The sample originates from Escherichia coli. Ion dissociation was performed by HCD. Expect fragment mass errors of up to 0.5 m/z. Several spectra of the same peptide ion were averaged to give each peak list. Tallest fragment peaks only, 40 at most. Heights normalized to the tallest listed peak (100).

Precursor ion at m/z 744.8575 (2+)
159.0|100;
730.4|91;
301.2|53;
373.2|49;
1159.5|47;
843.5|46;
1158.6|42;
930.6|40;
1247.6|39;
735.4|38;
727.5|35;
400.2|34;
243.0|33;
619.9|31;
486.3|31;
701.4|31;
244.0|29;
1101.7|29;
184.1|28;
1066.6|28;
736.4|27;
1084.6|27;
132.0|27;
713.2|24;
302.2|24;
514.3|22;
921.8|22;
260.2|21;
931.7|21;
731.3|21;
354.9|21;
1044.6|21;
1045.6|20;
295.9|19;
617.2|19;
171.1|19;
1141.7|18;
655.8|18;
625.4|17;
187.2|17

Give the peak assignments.
301.2 y3, 400.2 y4, 514.3 y5, 730.4 y7, 843.5 y8, 930.6 y9, 1044.6 y10, 1101.7 y11, 1158.6 y12, 625.4 y6-H2O, 1084.6 y11-NH3, 1141.7 y12-NH3, 735.4 parent-H2O++, 159.0 immonium W, 731.3 y7 M+1, 931.7 y9 M+1

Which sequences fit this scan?
GSWGGNSISENVGPK
Match confidence: secure, 99%